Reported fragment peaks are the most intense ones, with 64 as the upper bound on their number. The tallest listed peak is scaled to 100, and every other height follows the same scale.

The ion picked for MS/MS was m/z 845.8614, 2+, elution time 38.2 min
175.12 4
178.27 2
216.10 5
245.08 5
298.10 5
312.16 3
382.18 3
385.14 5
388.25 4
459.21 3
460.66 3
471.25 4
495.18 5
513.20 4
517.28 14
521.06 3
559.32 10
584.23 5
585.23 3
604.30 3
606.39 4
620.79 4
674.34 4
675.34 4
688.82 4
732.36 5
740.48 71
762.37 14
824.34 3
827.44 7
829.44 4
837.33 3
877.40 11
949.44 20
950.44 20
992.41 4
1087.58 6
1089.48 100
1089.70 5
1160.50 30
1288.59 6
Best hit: EDASQAPDDSASPTGSR
Confidence in the match: confident, 99%
Other candidates: none in contention
Formula: C65H103N21O32
Theoretical neutral mass: 1689.7078 Da
Share of listed intensity explained: 53%
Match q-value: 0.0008
From protein: Zinc finger and BTB domain containing 1 (Zbtb1, Q672J3)
Position in protein: 331-347
Peak identities: 175.12 y1 | 517.28 y5 | 604.30 y6 | 675.34 y7 | 762.37 y8 | 877.40 y9 | 992.41 y10 | 1089.48 y11 | 1160.50 y12 | 1288.59 y13 | 245.08 b2 | 298.10 b3-H2O | 385.14 b4-H2O | 513.20 b5-H2O | 584.23 b6-H2O | 585.23 b6-NH3 | 216.10 SQ internal

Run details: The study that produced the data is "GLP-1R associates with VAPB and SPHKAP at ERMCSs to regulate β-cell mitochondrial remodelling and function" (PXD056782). The sample analysed here came from Rattus norvegicus. Recorded for this sample: material: beta cell line (insulinoma cells); extract: anti-FLAG co-immunoprecipitate, on-bead tryptic digest. Proteins were digested with trypsin. The instrument was Q Exactive, and the fragmentation method was HCD.